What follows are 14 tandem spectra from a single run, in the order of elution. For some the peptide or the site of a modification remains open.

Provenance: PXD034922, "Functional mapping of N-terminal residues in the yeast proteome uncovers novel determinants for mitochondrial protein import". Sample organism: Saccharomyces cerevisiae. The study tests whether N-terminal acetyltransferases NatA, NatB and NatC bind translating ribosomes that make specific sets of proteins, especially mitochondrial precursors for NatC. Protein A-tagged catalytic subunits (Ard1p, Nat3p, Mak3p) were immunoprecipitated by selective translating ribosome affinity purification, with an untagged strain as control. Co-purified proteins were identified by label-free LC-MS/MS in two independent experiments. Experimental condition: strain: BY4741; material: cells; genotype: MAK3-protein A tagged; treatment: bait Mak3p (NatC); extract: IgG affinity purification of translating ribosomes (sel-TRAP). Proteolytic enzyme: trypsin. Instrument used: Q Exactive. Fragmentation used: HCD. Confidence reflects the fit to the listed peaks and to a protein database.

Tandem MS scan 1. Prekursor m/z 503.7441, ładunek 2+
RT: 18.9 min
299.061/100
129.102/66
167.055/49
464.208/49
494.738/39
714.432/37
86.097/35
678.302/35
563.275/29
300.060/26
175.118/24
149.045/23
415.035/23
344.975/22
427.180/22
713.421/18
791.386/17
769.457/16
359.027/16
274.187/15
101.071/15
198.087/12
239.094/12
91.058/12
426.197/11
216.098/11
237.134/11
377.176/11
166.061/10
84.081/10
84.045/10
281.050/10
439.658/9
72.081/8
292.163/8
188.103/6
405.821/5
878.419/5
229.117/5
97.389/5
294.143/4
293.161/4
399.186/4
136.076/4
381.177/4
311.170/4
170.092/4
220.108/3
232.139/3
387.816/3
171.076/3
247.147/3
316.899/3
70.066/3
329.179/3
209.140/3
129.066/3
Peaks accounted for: 72.081: imm V, 84.045: imm Q-NH3, 86.097: imm L/I, 101.071: a1, 175.118: y1, 188.103: a2, 198.087: b2-H2O, 216.098: b2, 311.170: b3-H2O, 329.179: b3, 377.176: y3, 426.197: b4-H2O, 427.180: b4-NH3, 464.208: y4, 494.738: parent-H2O++, 563.275: y5, 678.302: y6, 791.386: y7, 878.419: y8
Ranking:
- QSLDVSSDR | 99%
Monoisotopic mass: 1005.4727 Da
Intensity explained: 38%
Bonds covered: 7 of 8
Order not fixed by the main ion series: S7-D8

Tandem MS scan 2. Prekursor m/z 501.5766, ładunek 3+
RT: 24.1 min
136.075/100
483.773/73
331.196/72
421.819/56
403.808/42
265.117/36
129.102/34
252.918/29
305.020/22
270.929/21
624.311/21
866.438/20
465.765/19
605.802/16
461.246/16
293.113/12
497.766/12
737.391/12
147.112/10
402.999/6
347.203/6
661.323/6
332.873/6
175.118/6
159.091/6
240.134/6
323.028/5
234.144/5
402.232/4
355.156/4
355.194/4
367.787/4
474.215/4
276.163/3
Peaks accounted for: 136.075: imm Y, 175.118: y1, 265.117: a2, 276.163: y2, 293.113: b2, 347.203: y3, 461.246: y4, 474.215: internal ESEK, 497.766: y8++, 605.802: y10++, 624.311: y5, 661.323: y11-H2O++, 737.391: y6, 866.438: y7
Ranking:
- YESEKELYNATR | 99%
Monoisotopic mass: 1501.7049 Da
Intensity explained: 39%
Bonds covered: 9 of 11
Order not fixed by the main ion series: Y1-E2, S3-E4

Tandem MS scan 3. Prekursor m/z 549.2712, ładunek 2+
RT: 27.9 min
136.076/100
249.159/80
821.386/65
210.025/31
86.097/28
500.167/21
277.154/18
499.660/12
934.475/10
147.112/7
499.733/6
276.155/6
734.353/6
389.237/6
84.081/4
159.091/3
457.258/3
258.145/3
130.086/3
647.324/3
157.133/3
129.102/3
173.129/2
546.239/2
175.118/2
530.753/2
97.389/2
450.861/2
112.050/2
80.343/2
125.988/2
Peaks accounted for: 84.081: imm K-NH3, 86.097: imm L/I, 129.102: y1-H2O, 130.086: y1-NH3, 136.076: imm Y, 147.112: y1, 249.159: a2, 258.145: y2-H2O, 276.155: y2, 277.154: b2, 389.237: y3, 647.324: y5, 734.353: y6, 821.386: y7, 934.475: y8
Ranking:
- YLSSEELEK | 99%
Monoisotopic mass: 1096.5288 Da
Intensity explained: 78%
Bonds covered: 7 of 8
Order not fixed by the main ion series: none

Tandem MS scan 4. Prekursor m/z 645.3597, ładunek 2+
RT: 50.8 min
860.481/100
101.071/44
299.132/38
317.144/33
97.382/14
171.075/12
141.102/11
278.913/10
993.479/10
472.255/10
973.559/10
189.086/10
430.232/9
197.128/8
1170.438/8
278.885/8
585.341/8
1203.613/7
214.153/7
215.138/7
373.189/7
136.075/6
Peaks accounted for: 101.071: imm Q, 171.075: b2-H2O, 189.086: b2, 299.132: b3-H2O, 317.144: b3, 430.232: b4, 472.255: internal PQFV, 860.481: y7, 973.559: y8
Ranking:
- STQIPQFVLEK | 90%
Monoisotopic mass: 1288.7027 Da
Intensity explained: 70%
Bonds covered: 3 of 10
Order not fixed by the main ion series: S1-T2, P5-K11

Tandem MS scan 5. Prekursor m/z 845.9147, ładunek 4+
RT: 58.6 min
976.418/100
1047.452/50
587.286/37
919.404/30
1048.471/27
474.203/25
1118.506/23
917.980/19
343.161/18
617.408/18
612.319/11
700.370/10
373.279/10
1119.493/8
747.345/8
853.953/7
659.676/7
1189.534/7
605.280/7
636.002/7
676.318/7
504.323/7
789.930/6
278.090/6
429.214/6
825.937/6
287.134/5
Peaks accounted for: 287.134: internal GAAS, 343.161: internal AAAE, 605.280: y5, 612.319: b19+++, 636.002: b20+++, 659.676: b21+++, 676.318: y6, 747.345: y7, 789.930: b15++, 853.953: b17++, 917.980: b19++, 919.404: y9, 976.418: y10, 1047.452: y11, 1118.506: y12, 1189.534: y13
Ranking:
- DLKEILSGFHNAGPVAGAGAASGAAAAGGDAAAEEEK | 90%
Monoisotopic mass: 3379.6280 Da
Intensity explained: 66%
Bonds covered: 13 of 36
Order not fixed by the main ion series: D1-V15, A16-G17, A18-G19, S22-A24, G29-D30, A33-K37

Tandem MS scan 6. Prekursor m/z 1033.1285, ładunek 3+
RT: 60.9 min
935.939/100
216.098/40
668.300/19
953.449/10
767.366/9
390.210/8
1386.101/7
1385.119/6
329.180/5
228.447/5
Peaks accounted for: 216.098: b3, 329.180: b4, 390.210: y3, 668.300: y5, 767.366: y6, 953.449: y7
Ranking:
- SGALSENDNMVTLHDVM(ox)DAQWVYDNTR | 35%
- SGALSENDNM(ox)VTLHDVMDAQWVYDNTR | 25%

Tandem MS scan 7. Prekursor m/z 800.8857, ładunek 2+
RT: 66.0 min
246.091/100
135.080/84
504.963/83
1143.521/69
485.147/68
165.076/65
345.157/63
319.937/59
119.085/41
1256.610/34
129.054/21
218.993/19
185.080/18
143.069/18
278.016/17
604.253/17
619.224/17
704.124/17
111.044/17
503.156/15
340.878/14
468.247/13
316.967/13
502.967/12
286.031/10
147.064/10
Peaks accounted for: 246.091: b2, 345.157: b3, 468.247: y4, 1143.521: y11, 1256.610: y12
Ranking:
- MNVIGGEDFGIFSSK | 90%
Monoisotopic mass: 1599.7603 Da
Intensity explained: 30%
Bonds covered: 4 of 14
Order not fixed by the main ion series: M1-N2, G5-I11, F12-K15

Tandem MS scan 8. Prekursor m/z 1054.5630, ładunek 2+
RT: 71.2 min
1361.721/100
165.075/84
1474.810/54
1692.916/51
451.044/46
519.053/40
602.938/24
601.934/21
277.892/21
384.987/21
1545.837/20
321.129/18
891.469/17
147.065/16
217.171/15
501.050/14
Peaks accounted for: 891.469: y9, 1361.721: y14, 1474.810: y15, 1545.837: y16, 1692.916: y17
Ranking:
- AGSTVFALGTNVVSTGLGTIDK | 60%

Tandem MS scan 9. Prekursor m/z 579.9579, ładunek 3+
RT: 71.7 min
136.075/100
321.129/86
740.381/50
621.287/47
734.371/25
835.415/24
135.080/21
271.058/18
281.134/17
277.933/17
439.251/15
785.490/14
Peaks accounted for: 136.075: imm Y, 439.251: b4, 621.287: y5, 734.371: y6, 740.381: b7, 835.415: y7
Ranking:
- IPLDVSDYTLDDMIK | 90%
Monoisotopic mass: 1736.8543 Da
Intensity explained: 60%
Bonds covered: 5 of 14
Order not fixed by the main ion series: I1-D4, V5-D7, D11-K15

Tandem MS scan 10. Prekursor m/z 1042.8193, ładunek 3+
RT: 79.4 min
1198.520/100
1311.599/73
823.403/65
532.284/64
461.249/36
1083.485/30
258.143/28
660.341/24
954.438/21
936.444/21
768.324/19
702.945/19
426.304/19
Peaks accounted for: 258.143: y2-NH3, 461.249: y3, 532.284: y4, 660.341: y5, 823.403: y6, 954.438: y7, 1083.485: y8, 1198.520: y9, 1311.599: y10
Ranking:
- GLATTGTDNFLSTSNATYIDEMYQAWQK | 90%
Monoisotopic mass: 3125.4288 Da
Intensity explained: 85%
Bonds covered: 8 of 27
Order not fixed by the main ion series: G1-Y18, W26-K28

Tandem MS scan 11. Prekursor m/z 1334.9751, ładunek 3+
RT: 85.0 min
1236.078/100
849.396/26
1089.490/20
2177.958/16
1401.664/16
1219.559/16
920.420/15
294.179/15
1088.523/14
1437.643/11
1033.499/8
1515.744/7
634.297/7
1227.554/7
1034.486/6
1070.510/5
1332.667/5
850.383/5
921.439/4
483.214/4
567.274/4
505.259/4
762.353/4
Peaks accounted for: 294.179: internal PPV, 483.214: internal PQQE, 505.259: y4, 567.274: b6-H2O, 634.297: y5, 762.353: y6, 849.396: y7, 920.420: y8, 1033.499: y9, 1070.510: b10-H2O, 1088.523: b10, 1089.490: y19++, 1219.559: b11, 1227.554: y22-NH3++, 1236.078: y22++, 1332.667: b12, 1401.664: b13-H2O, 1437.643: y13, 1515.744: b14-NH3, 2177.958: y19
Ranking:
- ELVGDALDQFMISLPPVPQQEEESSTELASQEQETK | 90%
Monoisotopic mass: 4001.8940 Da
Intensity explained: 95%
Bonds covered: 12 of 35
Order not fixed by the main ion series: E1-F10, S13-L14, P15-V17, P18-E23, S24-E27, Q33-K36

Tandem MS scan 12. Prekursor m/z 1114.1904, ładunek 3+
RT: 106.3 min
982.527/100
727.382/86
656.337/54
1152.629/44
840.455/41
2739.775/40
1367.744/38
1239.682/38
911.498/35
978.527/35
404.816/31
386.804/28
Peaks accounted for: 656.337: y5, 727.382: y6, 840.455: y7, 911.498: y8, 982.527: y9, 1152.629: y11, 1239.682: y12, 1367.744: y14
Ranking:
- GFDVGTVMSMLSGSGGGSQSMGASGLAALASQFFK | 60%

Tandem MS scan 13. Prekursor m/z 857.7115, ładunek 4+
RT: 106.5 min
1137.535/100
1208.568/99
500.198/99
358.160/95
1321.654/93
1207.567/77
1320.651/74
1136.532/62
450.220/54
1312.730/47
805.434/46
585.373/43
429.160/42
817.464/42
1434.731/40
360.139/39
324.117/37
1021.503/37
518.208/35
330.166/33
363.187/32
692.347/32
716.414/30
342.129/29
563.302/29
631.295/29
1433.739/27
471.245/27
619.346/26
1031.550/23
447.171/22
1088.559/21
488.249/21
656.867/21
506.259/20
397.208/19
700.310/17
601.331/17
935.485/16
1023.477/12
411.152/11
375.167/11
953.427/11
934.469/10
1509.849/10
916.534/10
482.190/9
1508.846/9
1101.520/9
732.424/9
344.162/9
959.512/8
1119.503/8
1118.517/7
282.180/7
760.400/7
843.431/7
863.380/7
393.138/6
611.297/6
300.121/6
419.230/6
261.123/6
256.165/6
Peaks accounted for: 282.180: internal PLA, 330.166: a3, 358.160: b3, 397.208: internal PAID, 471.245: b4, 585.373: y5, 656.867: y12++, 716.414: y6, 817.464: y7, 916.534: y8, 1031.550: y9, 1312.730: y12, 1508.846: y14, 1509.849: y14 M+1
Ranking:
- (ac)-SDLLPLATYSLNVEPYTPVPAIDVTMPITVR | 90%
Monoisotopic mass: 3426.7996 Da
Intensity explained: 22%
Bonds covered: 9 of 30
Order not fixed by the main ion series: S1-L3, P5-T17, P18-V19, P20-I22, P27-R31

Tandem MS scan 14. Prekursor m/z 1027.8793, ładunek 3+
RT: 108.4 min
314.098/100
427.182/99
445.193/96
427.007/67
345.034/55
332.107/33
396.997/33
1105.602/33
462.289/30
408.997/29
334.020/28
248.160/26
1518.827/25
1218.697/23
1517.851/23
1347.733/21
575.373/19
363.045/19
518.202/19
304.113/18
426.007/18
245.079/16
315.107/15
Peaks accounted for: 245.079: b2, 248.160: y2, 304.113: a3, 314.098: b3-H2O, 332.107: b3, 427.182: b4-H2O, 445.193: b4, 462.289: y4, 575.373: y5, 1105.602: y10, 1218.697: y11, 1347.733: y12, 1517.851: y14
Ranking:
- (ac)-SDSIISFAAFILADAGLEITSDNLLTITK | 90%
Monoisotopic mass: 3080.6169 Da
Intensity explained: 64%
Bonds covered: 10 of 28
Order not fixed by the main ion series: S1-D2, I5-A15, G16-L17, T20-L24, T26-I27, T28-K29